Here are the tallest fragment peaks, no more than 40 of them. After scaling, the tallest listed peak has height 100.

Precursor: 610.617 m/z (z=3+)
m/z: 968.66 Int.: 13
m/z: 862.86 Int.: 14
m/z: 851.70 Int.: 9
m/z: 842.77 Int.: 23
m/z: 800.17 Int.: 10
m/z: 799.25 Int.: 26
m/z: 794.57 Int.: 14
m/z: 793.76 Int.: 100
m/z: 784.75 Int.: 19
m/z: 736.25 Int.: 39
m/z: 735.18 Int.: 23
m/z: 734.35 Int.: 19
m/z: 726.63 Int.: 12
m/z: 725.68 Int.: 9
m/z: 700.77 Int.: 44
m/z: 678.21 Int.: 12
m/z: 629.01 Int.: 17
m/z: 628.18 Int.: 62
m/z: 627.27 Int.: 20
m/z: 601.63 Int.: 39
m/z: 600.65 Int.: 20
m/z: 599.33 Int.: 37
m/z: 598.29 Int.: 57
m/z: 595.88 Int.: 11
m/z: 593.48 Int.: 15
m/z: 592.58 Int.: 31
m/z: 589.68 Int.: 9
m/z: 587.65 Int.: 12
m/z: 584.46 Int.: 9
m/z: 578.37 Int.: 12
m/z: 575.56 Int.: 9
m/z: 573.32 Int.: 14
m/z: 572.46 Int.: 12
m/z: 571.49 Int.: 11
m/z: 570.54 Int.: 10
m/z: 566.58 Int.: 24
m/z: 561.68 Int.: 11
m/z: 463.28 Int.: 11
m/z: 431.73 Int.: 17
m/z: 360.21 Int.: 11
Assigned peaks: 628.18 (y5) | 627.27 (y10++) | 700.77 (y11++ +F) | 736.25 (y12++ +A) | 793.76 (y13++ +D) | 360.21 (b3 +DED) | 578.37 (b5 +AF) | 968.66 (b8 +FKD) | 566.58 (b9++ +Y) | 601.63 (b10++ +A) | 842.77 (b14++) | 629.01 (y5 isotope)
Sequence: DEDAFFKDYAESHKK
ID confidence: 0.99
Calculated monoisotopic mass: 1828.8268 Da
Explained intensity: 46%
Bonds covered: 8 of 14
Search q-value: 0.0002
Measured neutral mass: 1828.829 Da
Stretches of unproven order: D1-E2, F6-D8, E11-K14

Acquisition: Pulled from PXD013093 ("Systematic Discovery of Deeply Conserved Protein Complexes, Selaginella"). Sample: Selaginella moellendorffii. Experimental condition: run type: fraction series; material: green tissue; extract: native protein extract, size exclusion chromatography; fraction: SEC fraction 06. The protease used was trypsin. The instrument was Orbitrap Fusion Lumos. Fragments were measured at unit resolution, so match them within 0.5 m/z.